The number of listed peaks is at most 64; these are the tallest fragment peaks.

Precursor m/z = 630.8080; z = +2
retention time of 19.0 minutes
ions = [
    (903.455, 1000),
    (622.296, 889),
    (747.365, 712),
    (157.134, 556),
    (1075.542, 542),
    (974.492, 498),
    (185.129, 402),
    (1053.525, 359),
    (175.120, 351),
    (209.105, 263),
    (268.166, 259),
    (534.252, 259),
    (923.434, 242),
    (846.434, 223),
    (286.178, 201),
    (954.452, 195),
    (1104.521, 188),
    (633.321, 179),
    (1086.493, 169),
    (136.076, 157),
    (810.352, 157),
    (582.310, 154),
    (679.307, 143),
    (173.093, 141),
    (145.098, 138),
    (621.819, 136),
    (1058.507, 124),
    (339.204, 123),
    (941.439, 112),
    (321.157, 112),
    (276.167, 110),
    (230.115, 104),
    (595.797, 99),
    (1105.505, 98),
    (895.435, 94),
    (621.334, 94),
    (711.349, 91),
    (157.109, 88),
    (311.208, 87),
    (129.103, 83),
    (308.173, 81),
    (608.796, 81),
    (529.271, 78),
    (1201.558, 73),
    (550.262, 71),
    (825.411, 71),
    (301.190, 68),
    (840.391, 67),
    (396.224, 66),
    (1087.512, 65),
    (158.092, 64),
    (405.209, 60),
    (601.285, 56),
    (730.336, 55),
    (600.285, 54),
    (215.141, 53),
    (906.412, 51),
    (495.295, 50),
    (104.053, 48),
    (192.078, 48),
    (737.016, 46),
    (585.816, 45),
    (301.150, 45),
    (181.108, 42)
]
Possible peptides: {"RYTEEMLYR": 0.99}
Modified residues: none; Elemental formula: C55H85N15O17S; Error: +3.6 ppm; Backbone bonds with an ion: 8 of 8; Neutral mass: 1259.601 Da; Order taken from the database: none
Ions assigned:
m/z 622.296: precursor-NH3 2+
m/z 175.120: y1
m/z 923.434: b7
m/z 1104.521: y8
m/z 1086.493: b8
m/z 136.076: imm(Y)
m/z 810.352: b6
m/z 582.310: y4
m/z 679.307: b5
m/z 1058.507: a8
m/z 941.439: y7
m/z 321.157: y2-NH3
m/z 895.435: a7
m/z 711.349: y5
m/z 157.109: y1-H2O
m/z 550.262: b4
m/z 840.391: y6
m/z 158.092: y1-NH3
m/z 906.412: b7-NH3
m/z 104.053: imm(M)

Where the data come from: The sample was prepared from Desulfofundulus sp. TPOSR. Recorded for this sample: strain: TPOSR (DSM 110707); genome: GCF_011393055.1; material: cells; treatment: lactate (20 mM) as electron donor; time: mid-exponential phase. Protease for the digest: trypsin. Acquisition: HCD on Orbitrap Exploris 480.